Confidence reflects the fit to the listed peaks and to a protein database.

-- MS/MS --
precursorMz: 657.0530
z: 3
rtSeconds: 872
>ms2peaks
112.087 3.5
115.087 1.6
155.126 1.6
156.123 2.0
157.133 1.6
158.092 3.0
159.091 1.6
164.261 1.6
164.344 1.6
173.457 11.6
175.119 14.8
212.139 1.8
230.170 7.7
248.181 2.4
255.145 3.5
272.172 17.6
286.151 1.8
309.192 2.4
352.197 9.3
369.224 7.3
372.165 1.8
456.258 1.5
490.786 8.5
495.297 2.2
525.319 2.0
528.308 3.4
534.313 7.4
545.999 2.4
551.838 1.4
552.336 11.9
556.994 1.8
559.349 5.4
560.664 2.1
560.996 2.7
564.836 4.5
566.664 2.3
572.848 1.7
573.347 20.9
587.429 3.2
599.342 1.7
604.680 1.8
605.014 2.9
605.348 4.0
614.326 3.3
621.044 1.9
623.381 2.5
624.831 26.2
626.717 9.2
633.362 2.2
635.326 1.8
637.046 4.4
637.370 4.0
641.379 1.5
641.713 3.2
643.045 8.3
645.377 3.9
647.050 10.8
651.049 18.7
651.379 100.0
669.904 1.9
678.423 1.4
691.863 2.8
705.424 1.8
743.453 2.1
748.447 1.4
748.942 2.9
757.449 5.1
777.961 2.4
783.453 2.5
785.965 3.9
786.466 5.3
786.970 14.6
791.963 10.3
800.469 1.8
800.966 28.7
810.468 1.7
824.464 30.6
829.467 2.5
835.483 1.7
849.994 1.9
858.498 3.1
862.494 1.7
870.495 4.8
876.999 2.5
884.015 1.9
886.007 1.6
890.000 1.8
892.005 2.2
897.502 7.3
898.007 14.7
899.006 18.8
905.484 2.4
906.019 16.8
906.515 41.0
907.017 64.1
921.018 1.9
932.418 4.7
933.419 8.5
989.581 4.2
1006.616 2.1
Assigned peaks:
mz,ion
651.379,parent-NH3+++
824.464,y8+
800.966,b10++
573.347,b5++
651.049,parent-H2O+++
272.172,y2+
175.119,y1+
791.963,b10-H2O++
352.197,y3-NH3+
490.786,y9++
230.170,cleaved tag
369.224,y3+
757.449,b9++
564.836,b5-NH3++
989.581,b4+
112.087,immonium R-NH3
255.145,y2-NH3+
614.326,y6+
587.429,b1+
158.092,y1-NH3+
748.942,b9-NH3++
691.863,y12++
495.297,b4++
669.904,b7-NH3++
635.326,y11++
286.151,int(ER)
705.424,b8-NH3++
456.258,y4+
748.447,b9-H2O++
Ranked matches:
- (+229.16)-K(+229.16)LC(+57.02)ERPLASSPPR (prob. 99%)
PTMs: a TMT 6/10/11-plex tag on the N-terminus, a TMT 6/10/11-plex tag on K1 and carbamidomethylation on C3; Elemental formula: C80[13C]8H151N23[15N]2O23S; Mass error: +1.4 ppm; Protein: A-kinase anchor protein 3 (AKAP3, O75969); Protein positions: 627-639; Organism: Homo sapiens; Order taken from the database: C3-E4, P6-L7, A8-S9

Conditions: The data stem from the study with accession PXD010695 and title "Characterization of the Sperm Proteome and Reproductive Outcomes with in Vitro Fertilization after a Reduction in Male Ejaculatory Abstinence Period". Biological source: Homo sapiens. Conditions of this sample: material: sperm from semen; clinical group: normal. Proteolytic enzyme: trypsin. Fragmentation: HCD; instrument: Orbitrap Fusion.